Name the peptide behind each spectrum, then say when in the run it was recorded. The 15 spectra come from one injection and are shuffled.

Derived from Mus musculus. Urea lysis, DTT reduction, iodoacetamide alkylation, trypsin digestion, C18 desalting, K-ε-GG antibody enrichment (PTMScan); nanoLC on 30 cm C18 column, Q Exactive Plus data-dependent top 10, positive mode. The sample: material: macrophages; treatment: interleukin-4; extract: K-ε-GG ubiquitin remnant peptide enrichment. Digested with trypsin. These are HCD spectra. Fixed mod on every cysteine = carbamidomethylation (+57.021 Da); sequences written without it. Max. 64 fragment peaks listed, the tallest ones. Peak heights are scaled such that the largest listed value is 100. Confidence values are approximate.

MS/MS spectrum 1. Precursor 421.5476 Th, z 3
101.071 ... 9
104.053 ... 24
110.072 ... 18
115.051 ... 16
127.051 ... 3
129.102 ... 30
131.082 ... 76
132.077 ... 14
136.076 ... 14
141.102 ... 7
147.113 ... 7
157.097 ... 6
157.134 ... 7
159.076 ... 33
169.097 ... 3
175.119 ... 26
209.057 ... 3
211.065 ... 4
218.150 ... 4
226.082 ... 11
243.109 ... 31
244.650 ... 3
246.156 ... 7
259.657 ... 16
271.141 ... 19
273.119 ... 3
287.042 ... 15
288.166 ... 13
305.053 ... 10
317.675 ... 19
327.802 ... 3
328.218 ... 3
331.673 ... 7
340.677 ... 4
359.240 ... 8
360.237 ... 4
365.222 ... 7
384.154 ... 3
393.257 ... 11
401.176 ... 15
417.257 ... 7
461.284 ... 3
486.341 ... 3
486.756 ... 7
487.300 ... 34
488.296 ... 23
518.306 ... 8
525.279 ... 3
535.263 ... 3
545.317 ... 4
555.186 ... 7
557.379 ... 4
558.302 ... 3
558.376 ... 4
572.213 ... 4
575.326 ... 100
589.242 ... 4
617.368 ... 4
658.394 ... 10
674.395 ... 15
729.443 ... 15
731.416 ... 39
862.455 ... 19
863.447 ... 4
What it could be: {"SANQMGVSAK[GG]R": 0.99}
Annotation:
* 175.119 = y(1)
* 417.257 = y(2)
* 488.296 = y(3)
* 244.650 = y(3)^2+
* 575.326 = y(4)
* 288.166 = y(4)^2+
* 674.395 = y(5)
* 731.416 = y(6)
* 862.455 = y(7)
* 159.076 = b(2)
* 273.119 = b(3)
* 401.176 = b(4)
* 589.242 = b(6)
* 558.302 = y(4)-NH3
* 486.756 = y(8)-H2O^2+
* 384.154 = b(4)-NH3
* 572.213 = b(6)-NH3
* 131.082 = a(2)
* 129.102 = internal GV-CO
* 157.097 = internal GV
* 243.109 = internal NQ
* 101.071 = Imm-Q
* 104.053 = Imm-M
RT: 21.7 min

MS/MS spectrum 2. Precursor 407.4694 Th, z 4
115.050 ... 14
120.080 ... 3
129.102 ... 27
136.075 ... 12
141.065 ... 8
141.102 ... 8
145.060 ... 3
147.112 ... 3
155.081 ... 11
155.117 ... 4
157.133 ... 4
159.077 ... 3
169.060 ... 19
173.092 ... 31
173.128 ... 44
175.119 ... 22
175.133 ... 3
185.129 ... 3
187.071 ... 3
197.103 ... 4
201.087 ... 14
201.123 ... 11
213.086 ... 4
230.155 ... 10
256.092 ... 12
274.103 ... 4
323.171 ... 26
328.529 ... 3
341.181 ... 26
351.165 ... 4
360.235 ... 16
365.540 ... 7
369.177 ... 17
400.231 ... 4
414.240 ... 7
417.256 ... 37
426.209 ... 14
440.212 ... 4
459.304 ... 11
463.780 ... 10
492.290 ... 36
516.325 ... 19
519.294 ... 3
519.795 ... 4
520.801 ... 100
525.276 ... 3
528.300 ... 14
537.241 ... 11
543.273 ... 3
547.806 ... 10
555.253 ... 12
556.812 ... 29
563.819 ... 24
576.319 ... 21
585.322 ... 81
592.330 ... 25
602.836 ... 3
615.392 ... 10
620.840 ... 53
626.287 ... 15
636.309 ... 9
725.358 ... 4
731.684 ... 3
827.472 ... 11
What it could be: {"EGSLAEGRPDVVK[GG]R": 0.99}
Annotation:
* 175.119 = y(1)
* 417.256 = y(2)
* 516.325 = y(3)
* 615.392 = y(4)
* 827.472 = y(6)
* 414.240 = y(6)^2+
* 492.290 = y(7)^2+
* 328.529 = y(7)^3+
* 520.801 = y(8)^2+
* 585.322 = y(9)^2+
* 620.840 = y(10)^2+
* 187.071 = b(2)
* 274.103 = b(3)
* 400.231 = y(2)-NH3
* 576.319 = y(9)-H2O^2+
* 169.060 = b(2)-H2O
* 256.092 = b(3)-H2O
* 369.177 = b(4)-H2O
* 440.212 = b(5)-H2O
* 159.077 = a(2)
* 145.060 = internal GS
* 157.133 = internal LA-CO
* 173.092 = internal AE-CO
* 173.128 = internal SL-CO
* 185.129 = internal LA
* 201.087 = internal AE
* 201.123 = internal SL
* 213.086 = internal PD
* 426.209 = internal GRPD
RT: 29.5 min

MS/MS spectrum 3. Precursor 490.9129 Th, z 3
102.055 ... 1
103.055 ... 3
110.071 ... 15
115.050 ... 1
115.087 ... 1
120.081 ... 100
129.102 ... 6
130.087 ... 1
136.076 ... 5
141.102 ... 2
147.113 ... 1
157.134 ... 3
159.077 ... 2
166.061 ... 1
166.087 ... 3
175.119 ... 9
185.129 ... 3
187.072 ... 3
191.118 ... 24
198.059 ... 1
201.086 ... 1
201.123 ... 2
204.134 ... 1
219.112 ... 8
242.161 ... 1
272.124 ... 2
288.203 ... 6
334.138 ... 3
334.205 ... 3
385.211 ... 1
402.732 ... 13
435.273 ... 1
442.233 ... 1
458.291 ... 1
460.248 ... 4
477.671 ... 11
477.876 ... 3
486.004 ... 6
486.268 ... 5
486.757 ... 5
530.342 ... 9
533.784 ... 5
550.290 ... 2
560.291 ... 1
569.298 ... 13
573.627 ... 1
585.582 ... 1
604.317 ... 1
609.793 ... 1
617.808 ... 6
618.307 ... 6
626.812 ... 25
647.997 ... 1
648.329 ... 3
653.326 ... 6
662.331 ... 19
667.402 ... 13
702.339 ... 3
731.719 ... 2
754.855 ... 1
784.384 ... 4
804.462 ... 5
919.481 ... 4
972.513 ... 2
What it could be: {"FADAFDHHK[GG]LR": 0.99}
Annotation:
* 175.119 = y(1)
* 288.203 = y(2)
* 530.342 = y(3)
* 667.402 = y(4)
* 334.205 = y(4)^2+
* 804.462 = y(5)
* 402.732 = y(5)^2+
* 919.481 = y(6)
* 460.248 = y(6)^2+
* 533.784 = y(7)^2+
* 569.298 = y(8)^2+
* 626.812 = y(9)^2+
* 662.331 = y(10)^2+
* 219.112 = b(2)
* 334.138 = b(3)
* 560.291 = y(8)-H2O^2+
* 617.808 = y(9)-H2O^2+
* 618.307 = y(9)-NH3^2+
* 653.326 = y(10)-H2O^2+
* 191.118 = a(2)
* 159.077 = internal AD-CO
* 187.072 = internal AD
* 110.071 = Imm-H
* 120.081 = Imm-F
RT: 34.7 min

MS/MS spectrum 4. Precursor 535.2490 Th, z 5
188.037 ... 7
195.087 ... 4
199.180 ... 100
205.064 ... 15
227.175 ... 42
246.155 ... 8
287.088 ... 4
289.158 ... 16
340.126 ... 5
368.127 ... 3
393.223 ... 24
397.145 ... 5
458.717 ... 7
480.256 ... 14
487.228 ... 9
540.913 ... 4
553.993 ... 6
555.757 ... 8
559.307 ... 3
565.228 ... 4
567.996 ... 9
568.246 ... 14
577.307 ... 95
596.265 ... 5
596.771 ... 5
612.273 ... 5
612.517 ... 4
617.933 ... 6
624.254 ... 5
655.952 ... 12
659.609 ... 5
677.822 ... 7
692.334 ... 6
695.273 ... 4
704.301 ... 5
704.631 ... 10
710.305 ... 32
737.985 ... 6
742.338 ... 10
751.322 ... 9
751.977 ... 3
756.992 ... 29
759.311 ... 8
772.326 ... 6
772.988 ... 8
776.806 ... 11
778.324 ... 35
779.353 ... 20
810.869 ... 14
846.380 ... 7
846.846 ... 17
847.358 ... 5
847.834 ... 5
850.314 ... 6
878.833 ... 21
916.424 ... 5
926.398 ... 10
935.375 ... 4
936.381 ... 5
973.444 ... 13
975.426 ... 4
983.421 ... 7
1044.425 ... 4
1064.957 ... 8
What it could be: {"ILIGM[Oxidation]YNCAHEMLHGHSDPSFAR": 0.99}
Annotation:
* 246.155 = y(2)
* 393.223 = y(3)
* 480.256 = y(4)
* 577.307 = y(5)
* 289.158 = y(5)^2+
* 692.334 = y(6)
* 916.424 = y(8)
* 458.717 = y(8)^2+
* 973.444 = y(9)
* 487.228 = y(9)^2+
* 555.757 = y(10)^2+
* 677.822 = y(12)^2+
* 742.338 = y(13)^2+
* 810.869 = y(14)^2+
* 540.913 = y(14)^3+
* 846.380 = y(15)^2+
* 926.398 = y(16)^2+
* 617.933 = y(16)^3+
* 983.421 = y(17)^2+
* 655.952 = y(17)^3+
* 1064.957 = y(18)^2+
* 710.305 = y(18)^3+
* 759.311 = y(19)^3+
* 778.324 = y(20)^3+
* 227.175 = b(2)
* 199.180 = a(2)
* 195.087 = internal HG
* 205.064 = internal GM[Oxidation]
* 340.126 = internal HSD
* 368.127 = internal GM[Oxidation]Y
* 397.145 = internal GHSD
RT: 50.3 min

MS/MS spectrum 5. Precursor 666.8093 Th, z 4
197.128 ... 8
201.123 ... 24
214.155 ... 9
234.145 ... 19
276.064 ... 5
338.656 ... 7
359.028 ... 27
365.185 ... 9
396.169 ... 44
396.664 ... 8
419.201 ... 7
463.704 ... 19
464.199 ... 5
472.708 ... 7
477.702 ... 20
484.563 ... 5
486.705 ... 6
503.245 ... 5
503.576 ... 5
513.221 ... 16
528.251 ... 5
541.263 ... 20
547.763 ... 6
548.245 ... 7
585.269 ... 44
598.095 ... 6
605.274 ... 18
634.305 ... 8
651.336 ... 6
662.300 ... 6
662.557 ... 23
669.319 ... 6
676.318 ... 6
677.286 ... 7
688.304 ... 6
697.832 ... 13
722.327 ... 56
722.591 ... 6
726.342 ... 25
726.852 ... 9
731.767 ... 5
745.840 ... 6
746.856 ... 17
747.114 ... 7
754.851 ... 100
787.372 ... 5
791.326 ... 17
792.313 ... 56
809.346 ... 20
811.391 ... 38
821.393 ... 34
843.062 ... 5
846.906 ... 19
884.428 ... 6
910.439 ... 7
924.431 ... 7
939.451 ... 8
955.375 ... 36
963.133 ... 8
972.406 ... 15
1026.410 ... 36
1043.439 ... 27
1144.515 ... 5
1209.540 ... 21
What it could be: {"QLGHEEDYALGK[GG]DCIVHGYMSK": 0.99}
Annotation:
* 234.145 = y(2)
* 365.185 = y(3)
* 528.251 = y(4)
* 585.269 = y(5)
* 722.327 = y(6)
* 821.393 = y(7)
* 547.763 = y(9)^2+
* 1209.540 = y(10)
* 605.274 = y(10)^2+
* 726.342 = y(11)^2+
* 484.563 = y(11)^3+
* 754.851 = y(12)^2+
* 503.576 = y(12)^3+
* 811.391 = y(13)^2+
* 541.263 = y(13)^3+
* 846.906 = y(14)^2+
* 809.346 = b(7)
* 972.406 = b(8)
* 486.705 = b(8)^2+
* 1043.439 = b(9)
* 745.840 = y(12)-H2O^2+
* 419.201 = b(4)-NH3
* 548.245 = b(5)-NH3
* 677.286 = b(6)-NH3
* 338.656 = b(6)-H2O^2+
* 791.326 = b(7)-H2O
* 792.313 = b(7)-NH3
* 396.169 = b(7)-H2O^2+
* 396.664 = b(7)-NH3^2+
* 955.375 = b(8)-NH3
* 477.702 = b(8)-H2O^2+
* 1026.410 = b(9)-NH3
* 513.221 = b(9)-H2O^2+
* 214.155 = a(2)
* 662.300 = precursor-H2O^4+
* 662.557 = precursor-NH3^4+
* 276.064 = internal DC
RT: 50.0 min

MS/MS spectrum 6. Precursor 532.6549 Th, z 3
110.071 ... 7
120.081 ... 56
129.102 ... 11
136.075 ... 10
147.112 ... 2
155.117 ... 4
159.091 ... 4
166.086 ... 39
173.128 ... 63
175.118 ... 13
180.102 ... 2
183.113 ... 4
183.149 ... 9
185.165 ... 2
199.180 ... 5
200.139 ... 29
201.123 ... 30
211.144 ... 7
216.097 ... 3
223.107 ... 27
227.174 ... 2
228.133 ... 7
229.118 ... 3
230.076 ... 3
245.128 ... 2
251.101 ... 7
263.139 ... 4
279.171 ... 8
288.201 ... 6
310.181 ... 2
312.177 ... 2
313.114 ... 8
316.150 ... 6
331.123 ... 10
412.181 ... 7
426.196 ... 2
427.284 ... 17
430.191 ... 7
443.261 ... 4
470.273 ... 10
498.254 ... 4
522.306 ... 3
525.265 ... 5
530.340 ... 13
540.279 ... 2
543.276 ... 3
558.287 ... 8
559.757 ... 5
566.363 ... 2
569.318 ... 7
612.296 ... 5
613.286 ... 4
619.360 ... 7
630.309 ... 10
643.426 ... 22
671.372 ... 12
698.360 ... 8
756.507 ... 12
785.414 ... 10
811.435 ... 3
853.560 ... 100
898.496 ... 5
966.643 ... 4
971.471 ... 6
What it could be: {"SLVDNTLPLLK[GG]IR": 0.99}
Annotation:
* 175.118 = y(1)
* 288.201 = y(2)
* 530.340 = y(3)
* 643.426 = y(4)
* 756.507 = y(5)
* 853.560 = y(6)
* 427.284 = y(6)^2+
* 966.643 = y(7)
* 201.123 = b(2)
* 630.309 = b(6)
* 183.113 = b(2)-H2O
* 612.296 = b(6)-H2O
* 613.286 = b(6)-NH3
* 173.128 = a(2)
* 183.149 = internal LP-CO
* 199.180 = internal LL-CO
* 211.144 = internal LP
* 216.097 = internal NT
* 227.174 = internal LL
* 230.076 = internal DN
* 313.114 = internal DNT-H2O
* 331.123 = internal DNT
* 430.191 = internal VDNT
* 566.363 = internal PLLK[GG]
RT: 70.1 min

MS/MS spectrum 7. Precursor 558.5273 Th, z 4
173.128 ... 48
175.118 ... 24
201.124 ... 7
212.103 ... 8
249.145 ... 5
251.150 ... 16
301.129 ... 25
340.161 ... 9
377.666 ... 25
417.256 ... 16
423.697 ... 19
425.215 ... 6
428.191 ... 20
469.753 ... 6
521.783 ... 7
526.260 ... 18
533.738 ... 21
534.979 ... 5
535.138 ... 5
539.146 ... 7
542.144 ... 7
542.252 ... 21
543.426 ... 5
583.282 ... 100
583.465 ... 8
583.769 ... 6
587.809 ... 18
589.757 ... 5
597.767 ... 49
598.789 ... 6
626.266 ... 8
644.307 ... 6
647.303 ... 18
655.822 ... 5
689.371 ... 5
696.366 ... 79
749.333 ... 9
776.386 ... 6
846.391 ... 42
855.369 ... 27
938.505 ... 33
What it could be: {"HYTSHQTPNQVK[GG]LGTSYR": 0.99}
Annotation:
* 175.118 = y(1)
* 425.215 = y(3)
* 526.260 = y(4)
* 583.282 = y(5)
* 696.366 = y(6)
* 938.505 = y(7)
* 469.753 = y(7)^2+
* 301.129 = b(2)
* 626.266 = b(5)
* 377.666 = b(6)^2+
* 855.369 = b(7)
* 428.191 = b(7)^2+
* 533.738 = b(9)^2+
* 597.767 = b(10)^2+
* 647.303 = b(11)^2+
* 212.103 = internal PN
* 340.161 = internal PNQ
RT: 30.4 min

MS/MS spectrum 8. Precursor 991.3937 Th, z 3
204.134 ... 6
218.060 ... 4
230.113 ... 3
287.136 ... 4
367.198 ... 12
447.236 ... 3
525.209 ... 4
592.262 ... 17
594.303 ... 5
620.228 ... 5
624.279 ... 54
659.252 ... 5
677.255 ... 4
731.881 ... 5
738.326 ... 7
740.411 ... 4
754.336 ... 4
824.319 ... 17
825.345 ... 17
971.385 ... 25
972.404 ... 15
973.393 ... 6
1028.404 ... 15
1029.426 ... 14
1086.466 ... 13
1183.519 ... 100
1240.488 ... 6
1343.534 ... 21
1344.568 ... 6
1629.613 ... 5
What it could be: {"GCCK[GG]GFFGPDCTQCPGGFSNPCYGK": 0.99}
Annotation:
* 204.134 = y(2)
* 367.198 = y(3)
* 624.279 = y(5)
* 738.326 = y(6)
* 825.345 = y(7)
* 1086.466 = y(10)
* 1183.519 = y(11)
* 592.262 = y(11)^2+
* 1343.534 = y(12)
* 218.060 = b(2)
* 620.228 = b(4)
* 677.255 = b(5)
* 824.319 = b(6)
* 971.385 = b(7)
* 1028.404 = b(8)
* 1240.488 = b(10)
* 1629.613 = b(13)
* 230.113 = internal TQ
* 447.236 = internal K[GG]GF
* 594.303 = internal K[GG]GFF
RT: 54.4 min

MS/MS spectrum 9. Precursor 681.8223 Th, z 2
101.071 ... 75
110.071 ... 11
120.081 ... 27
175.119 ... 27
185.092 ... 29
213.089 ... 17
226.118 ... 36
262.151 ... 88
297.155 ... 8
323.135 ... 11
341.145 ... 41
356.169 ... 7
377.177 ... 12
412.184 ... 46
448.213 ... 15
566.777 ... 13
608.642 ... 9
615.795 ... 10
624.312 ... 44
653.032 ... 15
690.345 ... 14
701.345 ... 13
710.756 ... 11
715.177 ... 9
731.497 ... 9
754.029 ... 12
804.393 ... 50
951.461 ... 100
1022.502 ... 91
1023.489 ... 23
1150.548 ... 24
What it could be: {"DPQAFNK[GG]ADSR": 0.99}
Annotation:
* 175.119 = y(1)
* 262.151 = y(2)
* 377.177 = y(3)
* 448.213 = y(4)
* 690.345 = y(5)
* 804.393 = y(6)
* 951.461 = y(7)
* 1022.502 = y(8)
* 1150.548 = y(9)
* 624.312 = y(10)^2+
* 213.089 = b(2)
* 341.145 = b(3)
* 412.184 = b(4)
* 566.777 = y(9)-H2O^2+
* 615.795 = y(10)-NH3^2+
* 323.135 = b(3)-H2O
* 185.092 = a(2)
* 226.118 = internal PQ
* 297.155 = internal PQA
* 101.071 = Imm-Q
* 120.081 = Imm-F
RT: 27.3 min

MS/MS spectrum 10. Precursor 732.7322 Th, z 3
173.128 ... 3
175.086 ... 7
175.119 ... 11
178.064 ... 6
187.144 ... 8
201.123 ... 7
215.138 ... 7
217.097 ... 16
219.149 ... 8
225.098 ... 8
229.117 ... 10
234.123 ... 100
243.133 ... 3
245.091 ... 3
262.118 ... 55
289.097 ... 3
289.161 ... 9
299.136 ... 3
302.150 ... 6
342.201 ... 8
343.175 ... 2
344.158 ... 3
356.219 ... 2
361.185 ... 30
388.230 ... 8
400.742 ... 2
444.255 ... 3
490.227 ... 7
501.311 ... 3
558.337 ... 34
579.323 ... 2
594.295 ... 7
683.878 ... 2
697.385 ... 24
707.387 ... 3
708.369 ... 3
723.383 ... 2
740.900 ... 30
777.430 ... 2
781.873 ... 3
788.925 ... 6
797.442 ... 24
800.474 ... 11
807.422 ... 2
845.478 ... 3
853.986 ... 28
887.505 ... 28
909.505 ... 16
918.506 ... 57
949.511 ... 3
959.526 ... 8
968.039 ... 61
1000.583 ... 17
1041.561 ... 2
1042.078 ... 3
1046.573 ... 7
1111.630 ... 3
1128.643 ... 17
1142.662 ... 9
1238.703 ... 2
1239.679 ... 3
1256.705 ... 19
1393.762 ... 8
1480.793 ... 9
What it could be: {"NFVELISHQQLSK[GG]GLVNR": 0.99}
Annotation:
* 175.119 = y(1)
* 289.161 = y(2)
* 388.230 = y(3)
* 501.311 = y(4)
* 558.337 = y(5)
* 800.474 = y(6)
* 400.742 = y(6)^2+
* 887.505 = y(7)
* 444.255 = y(7)^2+
* 1000.583 = y(8)
* 1128.643 = y(9)
* 1256.705 = y(10)
* 1393.762 = y(11)
* 697.385 = y(11)^2+
* 1480.793 = y(12)
* 740.900 = y(12)^2+
* 797.442 = y(13)^2+
* 853.986 = y(14)^2+
* 918.506 = y(15)^2+
* 968.039 = y(16)^2+
* 262.118 = b(2)
* 361.185 = b(3)
* 490.227 = b(4)
* 1111.630 = y(9)-NH3
* 1238.703 = y(10)-H2O
* 1239.679 = y(10)-NH3
* 788.925 = y(13)-NH3^2+
* 845.478 = y(14)-NH3^2+
* 909.505 = y(15)-H2O^2+
* 959.526 = y(16)-NH3^2+
* 245.091 = b(2)-NH3
* 343.175 = b(3)-H2O
* 344.158 = b(3)-NH3
* 234.123 = a(2)
* 173.128 = internal IS-CO
* 201.123 = internal IS
* 215.138 = internal EL-CO
* 225.098 = internal SH
* 229.117 = internal VE
* 243.133 = internal EL
* 342.201 = internal VEL
* 356.219 = internal ELI
RT: 62.7 min

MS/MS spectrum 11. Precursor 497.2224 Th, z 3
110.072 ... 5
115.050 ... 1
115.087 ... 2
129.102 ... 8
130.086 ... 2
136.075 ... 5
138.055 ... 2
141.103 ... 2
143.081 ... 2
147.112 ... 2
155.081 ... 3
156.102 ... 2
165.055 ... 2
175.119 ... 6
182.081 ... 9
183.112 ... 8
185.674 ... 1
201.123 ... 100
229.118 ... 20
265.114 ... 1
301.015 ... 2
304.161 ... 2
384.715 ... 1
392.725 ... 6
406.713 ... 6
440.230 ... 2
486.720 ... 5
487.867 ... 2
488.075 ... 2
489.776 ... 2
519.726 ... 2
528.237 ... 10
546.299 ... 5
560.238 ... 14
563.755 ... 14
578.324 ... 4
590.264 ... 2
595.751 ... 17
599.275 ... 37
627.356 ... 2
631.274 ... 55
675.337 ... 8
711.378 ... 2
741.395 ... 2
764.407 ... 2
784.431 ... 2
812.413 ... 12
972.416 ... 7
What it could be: {"DLAAM[Oxidation]CHEK[GG]ER": 0.99}
Annotation:
* 175.119 = y(1)
* 304.161 = y(2)
* 546.299 = y(3)
* 675.337 = y(4)
* 486.720 = y(6)^2+
* 560.238 = y(7)^2+
* 595.751 = y(8)^2+
* 631.274 = y(9)^2+
* 229.118 = b(2)
* 528.237 = y(7)-CH4SO^2+
* 563.755 = y(8)-CH4SO^2+
* 599.275 = y(9)-CH4SO^2+
* 201.123 = a(2)
* 115.087 = internal AA-CO
* 143.081 = internal AA
* 110.072 = Imm-H
RT: 20.3 min

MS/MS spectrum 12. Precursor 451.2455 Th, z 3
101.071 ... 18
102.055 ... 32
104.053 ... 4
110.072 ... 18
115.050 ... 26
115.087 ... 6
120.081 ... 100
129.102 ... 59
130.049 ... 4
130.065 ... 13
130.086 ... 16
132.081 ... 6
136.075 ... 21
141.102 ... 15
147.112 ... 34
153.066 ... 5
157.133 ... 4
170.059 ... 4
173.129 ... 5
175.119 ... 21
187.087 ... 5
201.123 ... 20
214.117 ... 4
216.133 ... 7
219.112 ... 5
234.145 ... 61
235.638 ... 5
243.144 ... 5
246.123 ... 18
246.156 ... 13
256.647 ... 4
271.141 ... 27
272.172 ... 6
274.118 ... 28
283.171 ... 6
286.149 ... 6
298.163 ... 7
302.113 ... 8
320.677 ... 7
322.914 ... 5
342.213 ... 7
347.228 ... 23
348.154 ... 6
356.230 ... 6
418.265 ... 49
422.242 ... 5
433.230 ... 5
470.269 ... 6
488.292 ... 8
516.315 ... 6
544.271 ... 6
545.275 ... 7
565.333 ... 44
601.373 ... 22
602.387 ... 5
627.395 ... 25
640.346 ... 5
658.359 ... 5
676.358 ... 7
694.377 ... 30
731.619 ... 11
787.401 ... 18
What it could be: {"VK[GG]QSTEFAISK": 0.99}
Annotation:
* 147.112 = y(1)
* 234.145 = y(2)
* 347.228 = y(3)
* 418.265 = y(4)
* 565.333 = y(5)
* 283.171 = y(5)^2+
* 694.377 = y(6)
* 342.213 = b(2)
* 470.269 = b(3)
* 235.638 = b(3)^2+
* 658.359 = b(5)
* 787.401 = b(6)
* 129.102 = y(1)-H2O
* 130.086 = y(1)-NH3
* 216.133 = y(2)-H2O
* 201.123 = y(4)-NH3^2+
* 676.358 = y(6)-H2O
* 640.346 = b(5)-H2O
* 320.677 = b(5)-H2O^2+
* 219.112 = internal FA
* 348.154 = internal EFA
* 101.071 = Imm-Q
* 102.055 = Imm-E
* 120.081 = Imm-F
RT: 34.4 min

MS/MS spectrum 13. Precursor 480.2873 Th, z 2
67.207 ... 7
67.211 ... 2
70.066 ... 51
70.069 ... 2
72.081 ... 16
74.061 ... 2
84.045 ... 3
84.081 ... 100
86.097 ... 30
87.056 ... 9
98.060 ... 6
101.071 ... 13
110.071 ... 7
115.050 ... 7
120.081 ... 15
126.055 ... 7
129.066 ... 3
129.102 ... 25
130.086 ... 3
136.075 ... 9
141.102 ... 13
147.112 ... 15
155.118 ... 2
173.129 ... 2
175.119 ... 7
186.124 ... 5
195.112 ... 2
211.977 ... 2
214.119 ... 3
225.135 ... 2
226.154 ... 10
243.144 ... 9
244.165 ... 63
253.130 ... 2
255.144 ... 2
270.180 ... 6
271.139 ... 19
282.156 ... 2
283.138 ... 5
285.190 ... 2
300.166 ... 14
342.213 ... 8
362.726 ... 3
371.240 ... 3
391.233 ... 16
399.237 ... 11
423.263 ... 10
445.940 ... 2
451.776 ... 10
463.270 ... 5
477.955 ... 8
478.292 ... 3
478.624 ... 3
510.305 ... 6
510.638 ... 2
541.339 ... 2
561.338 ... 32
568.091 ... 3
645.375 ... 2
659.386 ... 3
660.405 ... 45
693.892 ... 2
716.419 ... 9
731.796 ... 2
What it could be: {"GK[GG]VGIFPK": 0.99}
Annotation:
* 147.112 = y(1)
* 244.165 = y(2)
* 391.233 = y(3)
* 561.338 = y(5)
* 660.405 = y(6)
* 451.776 = y(7)^2+
* 300.166 = b(2)
* 399.237 = b(3)
* 129.102 = y(1)-H2O
* 130.086 = y(1)-NH3
* 226.154 = y(2)-H2O
* 282.156 = b(2)-H2O
* 283.138 = b(2)-NH3
* 371.240 = a(3)
* 270.180 = internal VGI
* 342.213 = internal K[GG]V
* 70.066 = Imm-P
* 72.081 = Imm-V
* 84.081 = Imm-K-NH3
* 86.097 = Imm-L/I
* 120.081 = Imm-F
RT: 37.0 min

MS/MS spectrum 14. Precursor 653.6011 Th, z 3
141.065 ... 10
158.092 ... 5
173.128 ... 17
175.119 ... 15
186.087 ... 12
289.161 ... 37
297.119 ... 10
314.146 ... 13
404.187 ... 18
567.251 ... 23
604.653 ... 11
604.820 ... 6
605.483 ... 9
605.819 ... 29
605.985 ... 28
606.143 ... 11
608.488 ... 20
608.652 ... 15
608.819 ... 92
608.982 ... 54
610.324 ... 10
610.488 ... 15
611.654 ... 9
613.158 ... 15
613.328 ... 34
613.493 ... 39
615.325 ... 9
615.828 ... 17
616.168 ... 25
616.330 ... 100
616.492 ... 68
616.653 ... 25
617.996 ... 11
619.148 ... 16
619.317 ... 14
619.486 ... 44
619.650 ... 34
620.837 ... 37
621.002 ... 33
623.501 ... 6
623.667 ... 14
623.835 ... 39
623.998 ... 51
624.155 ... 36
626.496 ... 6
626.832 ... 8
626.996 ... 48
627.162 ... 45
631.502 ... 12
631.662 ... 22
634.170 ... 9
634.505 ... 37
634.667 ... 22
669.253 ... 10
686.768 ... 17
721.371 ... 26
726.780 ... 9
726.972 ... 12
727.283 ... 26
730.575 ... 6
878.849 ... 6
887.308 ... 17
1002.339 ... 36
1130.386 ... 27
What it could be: {"ANQCLK[GG]QDCCYDNR": 0.99}
Annotation:
* 175.119 = y(1)
* 289.161 = y(2)
* 404.187 = y(3)
* 567.251 = y(4)
* 727.283 = y(5)
* 887.308 = y(6)
* 1002.339 = y(7)
* 1130.386 = y(8)
* 686.768 = y(9)^2+
* 186.087 = b(2)
* 314.146 = b(3)
* 878.849 = y(12)-NH3^2+
* 297.119 = b(3)-NH3
* 158.092 = a(2)
RT: 27.7 min

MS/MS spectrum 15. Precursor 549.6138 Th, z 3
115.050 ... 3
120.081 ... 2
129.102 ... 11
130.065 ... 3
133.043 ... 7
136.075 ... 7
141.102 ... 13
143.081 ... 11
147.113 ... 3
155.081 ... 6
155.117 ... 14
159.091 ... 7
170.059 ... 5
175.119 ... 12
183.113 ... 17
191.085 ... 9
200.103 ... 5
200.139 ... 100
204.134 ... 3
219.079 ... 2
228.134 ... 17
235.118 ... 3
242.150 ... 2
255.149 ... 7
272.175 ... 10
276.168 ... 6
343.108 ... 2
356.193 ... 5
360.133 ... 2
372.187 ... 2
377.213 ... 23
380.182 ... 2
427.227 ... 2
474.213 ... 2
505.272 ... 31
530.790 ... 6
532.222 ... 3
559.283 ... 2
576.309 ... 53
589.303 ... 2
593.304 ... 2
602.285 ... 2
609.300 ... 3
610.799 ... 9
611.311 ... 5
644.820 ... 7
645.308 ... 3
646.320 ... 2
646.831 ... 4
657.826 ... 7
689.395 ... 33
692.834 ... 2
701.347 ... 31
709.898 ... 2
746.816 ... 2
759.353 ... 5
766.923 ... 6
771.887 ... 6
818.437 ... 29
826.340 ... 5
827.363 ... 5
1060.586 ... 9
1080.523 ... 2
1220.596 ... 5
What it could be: {"NIQACK[GG]ELAQTTR": 0.99}
Annotation:
* 175.119 = y(1)
* 276.168 = y(2)
* 377.213 = y(3)
* 505.272 = y(4)
* 576.309 = y(5)
* 689.395 = y(6)
* 818.437 = y(7)
* 1060.586 = y(8)
* 530.790 = y(8)^2+
* 1220.596 = y(9)
* 610.799 = y(9)^2+
* 646.320 = y(10)^2+
* 228.134 = b(2)
* 356.193 = b(3)
* 427.227 = b(4)
* 559.283 = y(5)-NH3
* 602.285 = y(9)-NH3^2+
* 701.347 = y(11)-H2O^2+
* 200.139 = a(2)
* 200.103 = internal QA
* 242.150 = internal IQ
* 360.133 = internal QAC
* 372.187 = internal K[GG]E
* 474.213 = internal ACK[GG]
* 532.222 = internal CK[GG]E
* 133.043 = Imm-C(cam)
RT: 35.9 min